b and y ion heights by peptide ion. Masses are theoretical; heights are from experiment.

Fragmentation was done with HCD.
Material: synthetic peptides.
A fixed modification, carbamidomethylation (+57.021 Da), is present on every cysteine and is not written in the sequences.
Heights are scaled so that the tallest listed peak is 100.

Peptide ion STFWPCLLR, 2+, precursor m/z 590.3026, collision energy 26
175.119;1% y1
189.087;6% b2
329.689;7% y5++
336.155;11% b3
422.729;9% y6++
496.263;4% y7++
522.235;8% b4
561.318;2% y4
658.370;100% y5
844.450;23% y6
991.518;11% y7

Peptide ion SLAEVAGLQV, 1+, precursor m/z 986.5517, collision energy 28
201.123;14% b2
246.145;43% y2
272.160;25% b3
359.229;11% y3
401.203;83% b4
416.250;9% y4
487.287;40% y5
500.271;63% b5
571.309;47% b6
586.356;18% y6
628.330;100% b7
715.398;4% y7
741.414;81% b8
786.436;3% y8
869.473;24% b9

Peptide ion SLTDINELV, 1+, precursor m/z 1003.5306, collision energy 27
201.123;12% b2
231.170;5% y2
302.171;9% b3
417.198;56% b4
474.256;10% y4
530.282;37% b5
587.340;3% y5
644.325;19% b6
773.368;100% b7
803.415;3% y7
886.452;39% b8

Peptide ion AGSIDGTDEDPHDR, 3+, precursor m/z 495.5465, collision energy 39
129.066;8% b2
175.119;26% y1
214.106;4% y3++
216.098;11% b3
262.632;17% y4++
290.146;12% y2
427.205;11% y3
521.215;1% y9++
524.258;100% y4
639.284;7% y5
768.327;6% y6
883.354;10% y7
1041.423;4% y9
1156.450;3% y10

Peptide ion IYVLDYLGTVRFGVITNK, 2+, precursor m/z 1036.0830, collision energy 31
147.113;8% y1
261.156;22% y2
277.155;100% b2
362.203;32% y3
376.223;57% b3
475.287;16% y4
489.307;6% b4
604.334;16% b5
631.377;5% y6
647.364;1% b11++
734.420;14% y13++
767.397;15% b6
778.446;6% y7
791.933;5% y14++
848.475;11% y15++
880.482;4% b7
898.009;15% y16++
934.547;16% y8
937.503;1% b8
979.541;5% y17++
1033.615;10% y9
1134.663;11% y10
1191.684;55% y11
1293.720;3% b11
1304.769;23% y12
1440.789;2% b12
1467.832;15% y13
1582.859;13% y14
1596.878;5% b14
1695.943;7% y15
1709.963;2% b15

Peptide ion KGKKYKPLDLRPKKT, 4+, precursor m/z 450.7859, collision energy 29
120.066;6% y1
186.124;3% b2
248.160;4% y2
314.219;3% b3
356.557;5% y9+++
367.240;7% b6++
371.750;100% y6++
472.308;2% b8++
473.308;3% y4
485.806;2% y8++
518.328;5% b13+++
529.821;45% b9++
534.332;22% y9++
539.007;1% y13+++
558.014;12% y14+++
561.026;6% b14+++
598.380;2% y10++
605.377;4% b5
733.472;2% b6
742.493;1% y6
743.959;1% y12++
776.988;2% b13++
857.520;1% y7

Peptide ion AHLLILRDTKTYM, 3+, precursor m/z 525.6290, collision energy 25
150.058;11% y1
209.103;82% b2
313.122;15% y2
322.187;23% b3
409.274;1% b7++
414.169;2% y3
435.271;3% b4
466.787;3% b8++
548.355;2% b5
570.808;8% y9++
581.359;7% b10++
627.350;33% y10++
631.883;8% b11++
643.312;2% y5
683.892;100% y11++
713.414;4% b12++
752.421;2% y12++

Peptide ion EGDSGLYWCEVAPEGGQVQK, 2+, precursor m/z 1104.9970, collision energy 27
147.113;2% y1
275.171;4% y2
302.098;2% b3
374.240;4% y3
446.152;2% b5
502.298;1% y4
559.236;12% b6
559.320;3% y5
616.341;15% y6
722.299;13% b7
745.384;2% y7
842.437;100% y8
908.378;12% b8
913.474;67% y9
1012.542;19% y10
1040.476;2% y19++
1068.409;4% b9
1141.585;18% y11
1197.452;6% b10
1296.520;11% b11
1301.615;42% y12
1367.557;10% b12
1487.695;39% y13
1650.758;25% y14

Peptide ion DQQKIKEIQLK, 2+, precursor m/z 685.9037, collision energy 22
147.113;8% y1
244.093;16% b2
260.197;17% y2
372.151;14% b3
388.255;11% y3
500.246;7% b4
501.340;16% y4
556.309;5% b9++
564.361;18% y9++
612.851;37% b10++
628.390;100% y10++
630.382;14% y5
741.425;6% b6
758.477;21% y6
870.468;10% b7
983.552;13% b8
999.656;11% y8
1111.611;13% b9
1224.695;10% b10